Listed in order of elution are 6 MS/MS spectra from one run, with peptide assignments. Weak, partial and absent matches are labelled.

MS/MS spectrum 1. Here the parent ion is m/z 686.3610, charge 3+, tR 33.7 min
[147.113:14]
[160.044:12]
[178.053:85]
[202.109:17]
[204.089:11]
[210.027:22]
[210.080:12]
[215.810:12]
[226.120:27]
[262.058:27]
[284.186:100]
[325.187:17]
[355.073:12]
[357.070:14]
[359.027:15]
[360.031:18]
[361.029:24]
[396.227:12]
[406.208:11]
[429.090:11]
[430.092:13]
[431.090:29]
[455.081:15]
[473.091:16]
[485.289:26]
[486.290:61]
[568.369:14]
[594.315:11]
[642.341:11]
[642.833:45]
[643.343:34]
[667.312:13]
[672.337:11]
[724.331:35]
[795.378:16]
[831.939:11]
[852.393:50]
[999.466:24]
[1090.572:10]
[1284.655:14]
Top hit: APQVYTIPPPKEQM(+15.99)AKDK
Confidence in the match: 0.40
Alternative assignments: -
Neutral mass: 2056.061 Da
Fragment assignments: y1 = 147.113, y9 = 1090.572, y10(2+) = 594.315, y11 = 1284.655, y11(2+) = 642.833, b4 = 396.227

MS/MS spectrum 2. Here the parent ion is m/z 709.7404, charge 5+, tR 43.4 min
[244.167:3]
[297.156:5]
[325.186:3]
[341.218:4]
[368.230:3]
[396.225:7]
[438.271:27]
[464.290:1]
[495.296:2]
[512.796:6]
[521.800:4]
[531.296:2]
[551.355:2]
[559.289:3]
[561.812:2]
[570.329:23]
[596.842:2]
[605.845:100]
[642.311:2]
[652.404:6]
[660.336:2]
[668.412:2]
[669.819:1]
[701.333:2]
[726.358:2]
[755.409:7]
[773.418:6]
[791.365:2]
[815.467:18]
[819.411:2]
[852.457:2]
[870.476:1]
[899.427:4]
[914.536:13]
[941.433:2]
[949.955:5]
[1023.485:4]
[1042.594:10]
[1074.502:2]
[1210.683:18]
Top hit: (+57.02)-LNVQKSNWEAGNTFTC(+57.02)SVLHEGLHNHHTEK
Confidence in the match: 0.15
Alternative assignments: LNVQKSNWE(+57.02)AGNTFTC(+57.02)SVLHEGLHNHHTEK [0.15]; LNVQK(+57.02)SNWEAGNTFTC(+57.02)SVLHEGLHNHHTEK [0.05]
Neutral mass: 3543.666 Da
Fragment assignments (first sequence): y11(2+) = 669.819, y12(2+) = 726.358, y14(2+) = 819.411, y15(2+) = 899.427, y16(2+) = 949.955, y17(2+) = 1023.485, y16-NH3(2+) = 941.433

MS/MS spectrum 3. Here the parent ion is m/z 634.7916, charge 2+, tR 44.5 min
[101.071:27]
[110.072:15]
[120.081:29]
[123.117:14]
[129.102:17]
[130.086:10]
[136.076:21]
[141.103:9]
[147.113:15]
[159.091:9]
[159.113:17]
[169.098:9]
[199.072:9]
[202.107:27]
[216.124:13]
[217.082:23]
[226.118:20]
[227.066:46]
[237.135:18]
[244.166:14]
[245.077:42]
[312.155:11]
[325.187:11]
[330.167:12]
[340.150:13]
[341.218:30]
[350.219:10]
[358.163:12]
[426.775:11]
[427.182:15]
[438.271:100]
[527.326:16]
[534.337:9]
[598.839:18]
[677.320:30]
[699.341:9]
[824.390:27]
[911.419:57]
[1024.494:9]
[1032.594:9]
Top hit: (+42.01)-DSLSFSNTNNK
Confidence in the match: 0.85
Alternative assignments: -
Modified residues: acetylation on the N-terminus
Calculated monoisotopic mass: 1267.5681 Da
Backbone bonds with an ion: 5 of 10
Neutral mass: 1267.569 Da
Fragment assignments: y1 = 147.113, y6 = 677.320, y7 = 824.390, y8 = 911.419, b2 = 245.077, b3 = 358.163, y1-H2O = 129.102, y1-NH3 = 130.086, b2-H2O = 227.066, b3-H2O = 340.150, b4-H2O = 427.182, a2 = 217.082, a3 = 330.167, immonium F = 120.081

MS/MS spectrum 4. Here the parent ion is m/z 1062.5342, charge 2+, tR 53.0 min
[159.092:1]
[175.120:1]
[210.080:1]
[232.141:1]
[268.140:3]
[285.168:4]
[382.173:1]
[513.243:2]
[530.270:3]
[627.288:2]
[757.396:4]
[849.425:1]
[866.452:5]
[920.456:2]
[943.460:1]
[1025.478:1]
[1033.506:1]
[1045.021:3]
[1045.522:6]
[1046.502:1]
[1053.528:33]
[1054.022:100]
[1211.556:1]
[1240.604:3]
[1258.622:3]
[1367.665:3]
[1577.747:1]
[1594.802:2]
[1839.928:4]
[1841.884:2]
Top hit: QRPGQGLEW(+15.99)IGEINPSNGR
Confidence in the match: 0.40
Alternative assignments: -
Neutral mass: 2123.054 Da
Fragment assignments: y1 = 175.120, y2 = 232.141, y5 = 530.270, y7 = 757.396, y9 = 943.460, y11 = 1258.622, y17(2+) = 920.456, b2 = 285.168, b8 = 866.452, b12 = 1367.665, b14 = 1594.802, y5-NH3 = 513.243, y6-NH3 = 627.288, y11-H2O = 1240.604, b2-NH3 = 268.140, b8-NH3 = 849.425, precursor-H2O(2+) = 1053.528, precursor-NH3(2+) = 1054.022, immonium W = 159.092

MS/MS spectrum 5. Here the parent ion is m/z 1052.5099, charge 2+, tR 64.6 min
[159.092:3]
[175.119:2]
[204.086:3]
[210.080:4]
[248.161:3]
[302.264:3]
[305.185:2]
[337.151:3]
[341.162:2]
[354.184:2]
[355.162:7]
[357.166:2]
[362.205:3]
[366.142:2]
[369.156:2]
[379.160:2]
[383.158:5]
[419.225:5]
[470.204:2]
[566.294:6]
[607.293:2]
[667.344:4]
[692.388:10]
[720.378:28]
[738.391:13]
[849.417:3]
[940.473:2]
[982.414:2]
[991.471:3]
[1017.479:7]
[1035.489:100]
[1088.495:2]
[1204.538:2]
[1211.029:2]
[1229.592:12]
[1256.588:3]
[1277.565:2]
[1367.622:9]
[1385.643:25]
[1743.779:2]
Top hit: YYC(+57.02)LQATHFPRTFGGGTK
Confidence in the match: 0.85
Alternative assignments: -
Modified residues: carbamidomethylation on C3
Calculated monoisotopic mass: 2102.9996 Da
Backbone bonds with an ion: 6 of 17
Neutral mass: 2103.005 Da
Fragment assignments: y2 = 248.161, y3 = 305.185, y4 = 362.205, y5 = 419.225, y6 = 566.294, y7 = 667.344

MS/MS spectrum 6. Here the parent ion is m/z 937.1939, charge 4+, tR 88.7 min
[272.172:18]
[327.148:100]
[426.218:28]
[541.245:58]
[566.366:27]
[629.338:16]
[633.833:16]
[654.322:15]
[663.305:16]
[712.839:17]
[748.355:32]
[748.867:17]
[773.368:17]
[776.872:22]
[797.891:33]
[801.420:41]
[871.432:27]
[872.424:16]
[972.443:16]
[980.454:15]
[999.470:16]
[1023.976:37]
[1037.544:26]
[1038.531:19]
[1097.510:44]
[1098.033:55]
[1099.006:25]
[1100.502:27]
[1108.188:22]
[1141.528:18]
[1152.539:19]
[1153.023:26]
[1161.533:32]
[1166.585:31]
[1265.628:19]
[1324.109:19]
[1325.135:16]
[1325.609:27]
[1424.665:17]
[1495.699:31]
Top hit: C(+57.02)VVVDISKDDPEVQFSWFVDDVEVHTAQTQPR
Confidence in the match: 0.90
Alternative assignments: -
Modified residues: carbamidomethylation on C1
Calculated monoisotopic mass: 3744.7730 Da
Backbone bonds with an ion: 9 of 31
Neutral mass: 3744.746 Da
Fragment assignments: y2 = 272.172, y5 = 629.338, y7 = 801.420, y9 = 1037.544, y10 = 1166.585, y13 = 1495.699, y13(2+) = 748.355, y14(2+) = 797.891, y15(2+) = 871.432, y22(3+) = 872.424, b9-NH3 = 999.470

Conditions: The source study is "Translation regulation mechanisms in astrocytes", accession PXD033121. The sample was taken from Mus musculus. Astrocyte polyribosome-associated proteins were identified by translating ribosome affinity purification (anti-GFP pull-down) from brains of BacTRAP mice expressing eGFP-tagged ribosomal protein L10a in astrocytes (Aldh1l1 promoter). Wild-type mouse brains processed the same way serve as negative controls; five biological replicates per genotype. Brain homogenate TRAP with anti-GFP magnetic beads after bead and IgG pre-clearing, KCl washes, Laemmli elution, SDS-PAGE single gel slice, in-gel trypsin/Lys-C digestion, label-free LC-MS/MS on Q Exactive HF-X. Proteolytic enzyme: trypsin. Spectra were acquired by HCD fragmentation.